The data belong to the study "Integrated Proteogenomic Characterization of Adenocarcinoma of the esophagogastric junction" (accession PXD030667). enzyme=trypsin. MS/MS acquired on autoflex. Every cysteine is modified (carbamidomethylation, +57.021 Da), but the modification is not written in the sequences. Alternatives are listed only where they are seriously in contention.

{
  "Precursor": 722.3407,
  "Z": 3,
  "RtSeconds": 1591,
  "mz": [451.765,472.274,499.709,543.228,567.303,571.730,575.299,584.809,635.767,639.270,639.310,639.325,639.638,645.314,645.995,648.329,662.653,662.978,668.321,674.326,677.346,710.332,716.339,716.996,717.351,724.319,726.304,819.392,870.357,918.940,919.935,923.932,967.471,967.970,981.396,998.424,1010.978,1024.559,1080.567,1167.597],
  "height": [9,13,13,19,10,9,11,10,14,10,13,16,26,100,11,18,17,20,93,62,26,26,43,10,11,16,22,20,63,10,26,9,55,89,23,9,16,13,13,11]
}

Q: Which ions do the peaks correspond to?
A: 472.274 (y4), 639.270 (y5), 726.304 (y6), 870.357 (y8), 998.424 (y9), 499.709 (y9++), 543.228 (y10++), 571.730 (y11++), 635.767 (y12++), 918.940 (y17++), 967.471 (y18++), 645.314 (y18+++), 1010.978 (y19++), 674.326 (y19+++), 1080.567 (b11), 1167.597 (b12), 648.329 (b13++), 981.396 (y9-NH3), 668.321 (b7-NH3), 575.299 (b12-H2O++), 639.325 (b13-H2O++), 716.339 (parent-H2O+++), 967.970 (y18++ iso1)

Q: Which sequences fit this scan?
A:
1. GSSPSIRPIQGSQGSSS(+79.97)PVEK	very likely, 95%